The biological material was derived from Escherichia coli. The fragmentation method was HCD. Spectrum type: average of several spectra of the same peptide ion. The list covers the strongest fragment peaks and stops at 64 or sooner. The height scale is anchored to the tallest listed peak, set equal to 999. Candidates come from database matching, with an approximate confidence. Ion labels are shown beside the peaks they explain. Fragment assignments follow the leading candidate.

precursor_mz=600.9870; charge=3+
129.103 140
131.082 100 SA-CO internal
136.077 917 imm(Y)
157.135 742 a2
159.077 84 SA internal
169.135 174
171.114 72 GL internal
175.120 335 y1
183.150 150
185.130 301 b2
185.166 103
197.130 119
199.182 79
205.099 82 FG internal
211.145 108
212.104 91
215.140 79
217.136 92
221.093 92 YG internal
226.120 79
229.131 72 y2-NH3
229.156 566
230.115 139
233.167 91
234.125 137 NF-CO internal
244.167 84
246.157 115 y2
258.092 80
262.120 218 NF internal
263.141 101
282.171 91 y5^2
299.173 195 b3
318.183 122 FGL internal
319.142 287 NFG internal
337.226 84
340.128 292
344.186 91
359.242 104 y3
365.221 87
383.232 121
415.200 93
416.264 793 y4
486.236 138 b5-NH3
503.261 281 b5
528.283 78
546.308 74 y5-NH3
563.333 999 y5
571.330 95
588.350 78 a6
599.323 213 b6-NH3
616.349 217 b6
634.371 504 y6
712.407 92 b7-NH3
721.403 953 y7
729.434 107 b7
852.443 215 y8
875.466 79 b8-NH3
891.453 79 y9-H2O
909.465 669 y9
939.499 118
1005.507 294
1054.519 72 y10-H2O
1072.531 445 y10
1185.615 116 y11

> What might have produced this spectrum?
AINFGLIYGMSAFGLAR
P(correct): 0.99

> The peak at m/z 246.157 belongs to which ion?
m/z 246.157 is labelled y2, which refers to the last 2 residues (AR), charge 1+.

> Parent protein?
DNA polymerase I (polA, P00582), residues 759 to 775.

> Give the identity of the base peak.
It is y5 at m/z 563.333: the last 5 residues (FGLAR), charge 1+.